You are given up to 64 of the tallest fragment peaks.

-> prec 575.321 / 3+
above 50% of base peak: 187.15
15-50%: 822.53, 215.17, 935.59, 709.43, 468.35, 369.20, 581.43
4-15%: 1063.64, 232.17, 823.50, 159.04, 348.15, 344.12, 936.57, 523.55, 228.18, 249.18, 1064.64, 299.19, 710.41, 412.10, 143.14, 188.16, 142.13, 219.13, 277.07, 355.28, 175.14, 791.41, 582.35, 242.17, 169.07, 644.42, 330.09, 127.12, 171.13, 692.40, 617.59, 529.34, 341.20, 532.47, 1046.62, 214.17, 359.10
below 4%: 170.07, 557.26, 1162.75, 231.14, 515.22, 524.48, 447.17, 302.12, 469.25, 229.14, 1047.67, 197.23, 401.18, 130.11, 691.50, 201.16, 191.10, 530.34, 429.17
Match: DVEFAVQLLQLVHGR, probability 99%
Mods: none; Formula: C78H126N22O22; Backbone bonds with an ion: 12 of 14; Source protein: Bifunctional glutamine synthetase adenylyltransferase/adenylyl-removing enzyme (glnE, A0R082); Location: 370-384; Organism: Mycolicibacterium smegmatis; Residues the ladder does not order: D1-V2, L11-V12
Fragment ions: 187.15 [a2], 822.53 [y7], 215.17 [b2], 935.59 [y8], 709.43 [y6], 468.35 [y4 or y8^2], 369.20 [y3], 581.43 [y5], 1063.64 [y9], 232.17 [y2], 823.50 [y7+i], 344.12 [b3], 936.57 [y8+i], 1064.64 [y9+i], 710.41 [y6+i], 175.14 [y1], 582.35 [y5+i], 692.40 [y6-NH3], 617.59 [y11^2], 532.47 [y9^2], 1046.62 [y9-NH3], 214.17 [y2-H2O], 1162.75 [y10], 1047.67 [y9-NH3+i]

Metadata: This sample is of Mycolicibacterium smegmatis origin. The sample: material: whole cells; medium: Middlebrook 7H9; time: mid-exponential phase (OD600 0.8); genotype: nagA deletion mutant. Proteolysis was carried out with trypsin. Acquisition was done on Orbitrap Fusion. Low-resolution MS/MS; allow 0.5 m/z on fragment masses.